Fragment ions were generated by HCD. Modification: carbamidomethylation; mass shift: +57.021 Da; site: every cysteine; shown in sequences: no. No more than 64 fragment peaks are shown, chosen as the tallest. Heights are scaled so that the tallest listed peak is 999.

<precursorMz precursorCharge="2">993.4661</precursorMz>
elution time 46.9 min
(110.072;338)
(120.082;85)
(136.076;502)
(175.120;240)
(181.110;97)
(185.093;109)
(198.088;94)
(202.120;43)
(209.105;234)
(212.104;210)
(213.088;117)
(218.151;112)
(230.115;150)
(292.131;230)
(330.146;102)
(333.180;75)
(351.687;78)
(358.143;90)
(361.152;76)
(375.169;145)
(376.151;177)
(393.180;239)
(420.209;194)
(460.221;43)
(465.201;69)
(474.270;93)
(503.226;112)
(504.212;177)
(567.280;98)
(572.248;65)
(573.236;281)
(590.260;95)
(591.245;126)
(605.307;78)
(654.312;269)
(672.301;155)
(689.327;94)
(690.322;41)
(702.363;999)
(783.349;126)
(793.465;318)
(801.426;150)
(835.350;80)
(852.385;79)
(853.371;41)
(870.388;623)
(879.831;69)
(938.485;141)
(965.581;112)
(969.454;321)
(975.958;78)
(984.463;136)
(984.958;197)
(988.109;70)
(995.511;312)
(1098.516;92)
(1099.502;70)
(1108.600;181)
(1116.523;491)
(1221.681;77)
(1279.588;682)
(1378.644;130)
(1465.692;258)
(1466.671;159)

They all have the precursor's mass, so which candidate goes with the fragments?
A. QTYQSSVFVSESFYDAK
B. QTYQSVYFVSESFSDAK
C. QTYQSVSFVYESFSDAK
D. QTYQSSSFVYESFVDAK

QTYQSVYFVSESFSDAK, choice B.

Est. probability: 0.99
Annotation: 218.151 y2; 333.180 y3; 420.209 y4; 567.280 y5; 654.312 y6; 783.349 y7; 969.454 y9; 1279.588 y11; 1378.644 y12; 1465.692 y13; 230.115 b2; 393.180 b3; 870.388 b7; 1116.523 b9; 212.104 b2-18; 213.088 b2-17; 375.169 b3-18; 376.151 b3-17; 503.226 b4-18; 504.212 b4-17; 590.260 b5-18; 591.245 b5-17; 689.327 b6-18; 690.322 b6-17; 852.385 b7-18; 853.371 b7-17; 1098.516 b9-18; 1099.502 b9-17; 202.120 a2; 984.463 p-18^2; 984.958 p-17^2; 292.131 YQ internal; 120.082 imm(F); 136.076 imm(Y)